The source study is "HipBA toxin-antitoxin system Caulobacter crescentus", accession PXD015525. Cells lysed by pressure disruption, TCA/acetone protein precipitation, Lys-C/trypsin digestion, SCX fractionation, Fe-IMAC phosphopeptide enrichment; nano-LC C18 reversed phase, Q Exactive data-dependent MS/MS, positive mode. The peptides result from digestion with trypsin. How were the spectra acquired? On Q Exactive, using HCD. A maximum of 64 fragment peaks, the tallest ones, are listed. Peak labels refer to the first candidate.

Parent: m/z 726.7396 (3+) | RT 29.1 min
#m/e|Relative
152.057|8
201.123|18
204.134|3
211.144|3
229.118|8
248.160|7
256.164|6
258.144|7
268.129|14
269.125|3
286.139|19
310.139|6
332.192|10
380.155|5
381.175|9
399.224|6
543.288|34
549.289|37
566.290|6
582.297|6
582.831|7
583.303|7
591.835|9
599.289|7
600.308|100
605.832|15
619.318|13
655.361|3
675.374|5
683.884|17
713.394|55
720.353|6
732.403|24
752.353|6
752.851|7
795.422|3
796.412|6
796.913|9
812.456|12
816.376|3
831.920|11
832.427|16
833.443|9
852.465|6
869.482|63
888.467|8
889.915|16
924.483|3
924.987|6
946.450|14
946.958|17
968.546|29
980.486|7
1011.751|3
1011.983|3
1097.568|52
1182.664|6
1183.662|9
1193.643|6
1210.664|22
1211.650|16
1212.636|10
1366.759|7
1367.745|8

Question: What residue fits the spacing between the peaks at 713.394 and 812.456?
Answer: The gap comes to 99.062. The residue that fits is valine (V), residue mass 99.068.

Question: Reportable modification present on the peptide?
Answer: Modifications to report: none.

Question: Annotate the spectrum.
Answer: y7 = 600.308, y10 = 869.482, y8 = 713.394, b10 = 1097.568, b10 2+ = 549.289, y6 = 543.288, y11 = 968.546, b6 = 732.403, b11 = 1210.664, a2 = 201.123, b13 2+ = 683.884, b11 2+ = 605.832, b5 = 619.318, y9 = 812.456, y4 = 332.192, a11 isotope = 1183.662, b2 = 229.118, b13 = 1366.759, y3-NH3 = 258.144, a11 = 1182.664, y10-NH3 = 852.465, internal VGV = 256.164, y15 2+ = 675.374, internal LP = 211.144, internal PNG = 269.125, b12 2+ = 655.361, y2 = 204.134

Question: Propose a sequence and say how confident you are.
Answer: DLSFRLPPNGIVGVIGPNGAGK
ID confidence: 0.99

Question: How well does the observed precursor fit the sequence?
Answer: m/z (calc) = 726.7392; error = +0.6 ppm.